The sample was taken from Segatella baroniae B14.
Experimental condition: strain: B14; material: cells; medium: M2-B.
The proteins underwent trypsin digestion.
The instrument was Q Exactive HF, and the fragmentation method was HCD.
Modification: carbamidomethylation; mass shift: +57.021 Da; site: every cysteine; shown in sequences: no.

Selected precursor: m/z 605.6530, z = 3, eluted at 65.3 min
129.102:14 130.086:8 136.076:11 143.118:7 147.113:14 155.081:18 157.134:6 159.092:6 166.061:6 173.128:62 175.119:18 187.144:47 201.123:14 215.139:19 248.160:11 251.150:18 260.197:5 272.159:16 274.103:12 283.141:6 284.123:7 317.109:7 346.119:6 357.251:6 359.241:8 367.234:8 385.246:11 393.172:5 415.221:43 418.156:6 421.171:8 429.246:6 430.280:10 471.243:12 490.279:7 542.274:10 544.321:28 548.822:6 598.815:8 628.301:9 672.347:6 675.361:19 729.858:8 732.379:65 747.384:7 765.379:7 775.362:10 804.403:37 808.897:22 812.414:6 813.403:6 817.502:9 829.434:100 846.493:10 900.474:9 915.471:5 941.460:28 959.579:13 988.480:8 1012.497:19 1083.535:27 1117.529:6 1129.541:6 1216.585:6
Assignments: 155.081: PG internal, 175.119: y1, 187.144: a2, 215.139: b2, 272.159: b3, 284.123: DAP internal, 317.109: SGGD internal, 357.251: a4, 359.241: y3, 367.234: b4-H2O, 385.246: b4, 415.221: y8++, 430.280: y4, 544.321: y5, 675.361: y6, 732.379: y7, 812.414: y8-NH3, 829.434: y8, 900.474: y9, 915.471: b10, 1129.541: y12, 1216.585: y13
Leading candidate: TIGILTSGGDAPGMNAAIR
Conf.: very high, 99%
Calculated mass: 1813.9356 Da
Precursor mass error: +0.8 ppm
Source protein: ATP-dependent 6-phosphofructokinase (pfkA, D8DW45)
Residues whose order the peaks leave open: T1-I2, L5-T6, G8-D10, A17-I18